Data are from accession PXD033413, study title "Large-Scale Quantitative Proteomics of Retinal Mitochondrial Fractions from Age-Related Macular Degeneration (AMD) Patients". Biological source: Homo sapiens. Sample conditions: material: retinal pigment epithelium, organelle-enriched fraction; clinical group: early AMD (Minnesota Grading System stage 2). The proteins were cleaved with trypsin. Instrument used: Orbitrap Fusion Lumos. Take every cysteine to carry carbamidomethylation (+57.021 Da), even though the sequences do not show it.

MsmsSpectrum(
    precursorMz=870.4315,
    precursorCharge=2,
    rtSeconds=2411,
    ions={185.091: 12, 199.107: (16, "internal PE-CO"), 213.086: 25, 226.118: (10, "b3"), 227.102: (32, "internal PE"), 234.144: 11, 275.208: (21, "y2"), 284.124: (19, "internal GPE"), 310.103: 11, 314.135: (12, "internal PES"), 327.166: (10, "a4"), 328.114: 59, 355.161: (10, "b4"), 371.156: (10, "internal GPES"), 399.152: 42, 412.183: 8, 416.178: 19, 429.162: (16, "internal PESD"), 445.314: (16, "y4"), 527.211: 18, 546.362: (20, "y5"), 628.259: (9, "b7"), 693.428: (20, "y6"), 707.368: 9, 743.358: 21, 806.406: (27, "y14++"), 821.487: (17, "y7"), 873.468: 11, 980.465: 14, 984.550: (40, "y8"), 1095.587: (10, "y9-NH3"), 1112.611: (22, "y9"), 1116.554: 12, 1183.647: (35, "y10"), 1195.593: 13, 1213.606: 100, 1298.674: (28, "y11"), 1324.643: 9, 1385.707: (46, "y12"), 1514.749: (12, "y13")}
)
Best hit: AGPESDAQYQFTGIKK
Estimated confidence: high
Chemical formula: C77H118N20O26
Theoretical neutral mass: 1738.8526 Da
Explained intensity: 54%
Bond coverage: 12 of 15
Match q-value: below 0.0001
From protein: ATP synthase F(0) complex subunit k, mitochondrial (ATP5MK, Q96IX5)
Location: 2-17
Precursor neutral mass: 1738.848 Da
Residues whose order the peaks leave open: A1-G2, G13-I14